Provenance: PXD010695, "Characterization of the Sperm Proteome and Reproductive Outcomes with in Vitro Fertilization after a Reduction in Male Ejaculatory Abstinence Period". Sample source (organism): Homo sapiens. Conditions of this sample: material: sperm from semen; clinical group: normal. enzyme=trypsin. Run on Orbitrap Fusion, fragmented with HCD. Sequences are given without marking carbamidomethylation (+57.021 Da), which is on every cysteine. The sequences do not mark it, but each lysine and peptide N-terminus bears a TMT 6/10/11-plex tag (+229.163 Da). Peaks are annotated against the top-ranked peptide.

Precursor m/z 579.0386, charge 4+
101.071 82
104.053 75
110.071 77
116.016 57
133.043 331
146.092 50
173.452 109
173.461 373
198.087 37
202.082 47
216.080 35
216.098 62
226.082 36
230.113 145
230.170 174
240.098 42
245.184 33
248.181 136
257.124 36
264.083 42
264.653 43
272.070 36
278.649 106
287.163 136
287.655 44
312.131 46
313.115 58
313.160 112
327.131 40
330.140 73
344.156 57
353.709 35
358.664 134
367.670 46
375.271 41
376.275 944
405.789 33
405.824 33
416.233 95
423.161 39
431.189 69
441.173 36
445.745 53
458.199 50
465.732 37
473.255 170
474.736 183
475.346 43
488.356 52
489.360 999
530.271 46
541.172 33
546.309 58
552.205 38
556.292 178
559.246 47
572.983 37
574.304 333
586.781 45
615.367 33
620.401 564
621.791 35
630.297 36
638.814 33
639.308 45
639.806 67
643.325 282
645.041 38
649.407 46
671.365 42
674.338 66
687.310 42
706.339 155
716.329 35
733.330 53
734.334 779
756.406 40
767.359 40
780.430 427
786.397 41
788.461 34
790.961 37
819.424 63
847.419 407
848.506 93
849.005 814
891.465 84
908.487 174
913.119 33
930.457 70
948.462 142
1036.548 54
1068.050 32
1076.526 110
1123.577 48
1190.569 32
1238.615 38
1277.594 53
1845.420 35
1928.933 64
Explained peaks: y1 +K (376.275), y2 +L (489.360), y2 2+ (245.184), y3 +M (620.401), y4 +C (780.430), y5 +Q (908.487), y6 +Q (1036.548), y7 +S (1123.577), b2 +GE (416.233), b3 +G (473.255), b4 +T (574.304), b5 +C (734.334), b6 +I (847.419), b7 +T (948.462), b8 +Q (1076.526), b9 +N (1190.569), b10 +S (1277.594), y5-NH3 (891.465), y9-H2O 2+ (674.338), b4-H2O (556.292), b5-H2O (716.329), b7-H2O (930.457), a4 (546.309), a5 (706.339), a6 (819.424), SQ-H2O internal (198.087), NS internal (202.082), SQ internal (216.098), TQ internal (230.113), QQ internal (257.124), QNS-H2O internal (312.131), QNS internal (330.140), TQN internal (344.156), TQNS internal (431.189), QNSQ internal (458.199), immonium Q (101.071), immonium M (104.053), immonium C(cam) (133.043), intact tag (230.170)
Putative IDs: {"GEGTCITQNSQQCMLK": 0.99}
Formula: C88[13C]8H163N25[15N]2O32S3
Precursor error: -3.3 ppm
Matched intensity: 62%
Bond coverage: 14 of 15
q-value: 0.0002
Neutral mass: 2312.125 Da
Order not shown by the fragments: G1-E2